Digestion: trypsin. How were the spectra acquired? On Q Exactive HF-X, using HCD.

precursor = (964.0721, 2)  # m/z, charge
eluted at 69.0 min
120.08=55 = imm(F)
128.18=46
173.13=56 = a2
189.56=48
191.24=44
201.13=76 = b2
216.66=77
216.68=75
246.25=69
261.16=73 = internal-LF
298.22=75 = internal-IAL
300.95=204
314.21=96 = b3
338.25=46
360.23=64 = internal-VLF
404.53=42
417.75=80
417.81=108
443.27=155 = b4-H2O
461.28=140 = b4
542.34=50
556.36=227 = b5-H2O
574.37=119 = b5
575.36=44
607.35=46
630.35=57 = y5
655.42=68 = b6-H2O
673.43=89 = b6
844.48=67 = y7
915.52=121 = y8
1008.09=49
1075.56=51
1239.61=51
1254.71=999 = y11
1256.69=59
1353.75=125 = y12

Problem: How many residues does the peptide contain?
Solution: The peptide has 17 residues.

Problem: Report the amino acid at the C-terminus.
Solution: R, arginine.

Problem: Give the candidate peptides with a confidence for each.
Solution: TVLFLVPEIALTPQMVR, 0.99

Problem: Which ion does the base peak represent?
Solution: The peak at m/z 1254.71 belongs to y11, i.e. the last 11 residues (PEIALTPQMVR), charge 1+.

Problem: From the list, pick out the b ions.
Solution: b2, b3, b4, b5 and b6.

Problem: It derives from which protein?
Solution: Replication restart protein PriA (priA, A0AB35FZ05, Leuconostoc gelidum), residues 320 to 336 (shared; other genes: 1).

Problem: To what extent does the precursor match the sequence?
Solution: Referenced to the computed m/z of 964.0579, the error is +14.7 ppm.